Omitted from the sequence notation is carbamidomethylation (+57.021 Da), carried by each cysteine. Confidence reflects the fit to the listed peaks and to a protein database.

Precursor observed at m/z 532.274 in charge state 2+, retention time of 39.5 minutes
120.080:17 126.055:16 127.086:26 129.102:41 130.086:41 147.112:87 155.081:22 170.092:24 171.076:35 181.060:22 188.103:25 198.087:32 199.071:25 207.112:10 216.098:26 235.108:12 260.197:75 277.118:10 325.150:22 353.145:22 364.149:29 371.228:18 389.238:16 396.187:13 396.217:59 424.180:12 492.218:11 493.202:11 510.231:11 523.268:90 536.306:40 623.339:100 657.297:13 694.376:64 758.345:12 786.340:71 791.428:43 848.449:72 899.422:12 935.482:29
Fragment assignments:
147.112 → y1 +K
260.197 → y2 +I
389.238 → y3 +E
536.306 → y4 +F
623.339 → y5 +S
694.376 → y6 +A
791.428 → y7 +P
396.217 → y7++
848.449 → y8 +G
935.482 → y9 +S
216.098 → b2 +QS
129.102 → y1-H2O
130.086 → y1-NH3
371.228 → y3-H2O
198.087 → b2-H2O
199.071 → b2-NH3
353.145 → b4-NH3
424.180 → b5-NH3
510.231 → b6-H2O
657.297 → b7-H2O
786.340 → b8-H2O
899.422 → b9-H2O
188.103 → a2
523.268 → parent-H2O++
127.086 → internal GP-CO
155.081 → internal GP
207.112 → internal SF-CO
235.108 → internal SF
277.118 → internal FE
364.149 → internal SFE
120.080 → imm. F
ID: QSGPASFEIK
Match probability: 0.99
Mods: none
Intensity explained: 87%
Backbone bonds with an ion: 9 of 9
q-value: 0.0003

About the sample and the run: Conditions of this sample: organism: Brassica napus; material: rapeseed protein isolate; extract: alkaline extraction, acid precipitation, soluble at pH 7.2, ultrafiltration 3 kDa. Digestion of the proteins employed trypsin. Instrument and fragmentation method: Orbitrap Exploris 480, HCD.